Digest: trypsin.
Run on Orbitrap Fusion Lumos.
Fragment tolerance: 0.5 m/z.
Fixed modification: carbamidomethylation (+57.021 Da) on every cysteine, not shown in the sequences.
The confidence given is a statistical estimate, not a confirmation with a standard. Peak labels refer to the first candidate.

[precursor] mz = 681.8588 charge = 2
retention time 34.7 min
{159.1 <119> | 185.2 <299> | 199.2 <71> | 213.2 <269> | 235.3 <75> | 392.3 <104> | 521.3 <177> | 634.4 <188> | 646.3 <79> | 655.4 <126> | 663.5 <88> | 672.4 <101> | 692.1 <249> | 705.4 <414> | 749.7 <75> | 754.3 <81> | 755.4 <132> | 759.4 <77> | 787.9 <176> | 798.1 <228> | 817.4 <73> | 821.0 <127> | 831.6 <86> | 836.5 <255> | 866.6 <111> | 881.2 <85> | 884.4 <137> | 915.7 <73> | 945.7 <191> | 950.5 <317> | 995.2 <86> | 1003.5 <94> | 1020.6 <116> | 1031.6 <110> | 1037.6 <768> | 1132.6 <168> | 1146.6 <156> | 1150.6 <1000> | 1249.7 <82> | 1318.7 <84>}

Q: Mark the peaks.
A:
mz,ion
185.2,a2
213.2,b2
392.3,y4
521.3,y5
634.4,y6
705.4,y7
836.5,y8
950.5,y9
1020.6,y10-17
1037.6,y10
1132.6,y11-18
1150.6,y11
1249.7,y12

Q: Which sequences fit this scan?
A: LVLSNMAIEMGGK
Confidence in the match: 99%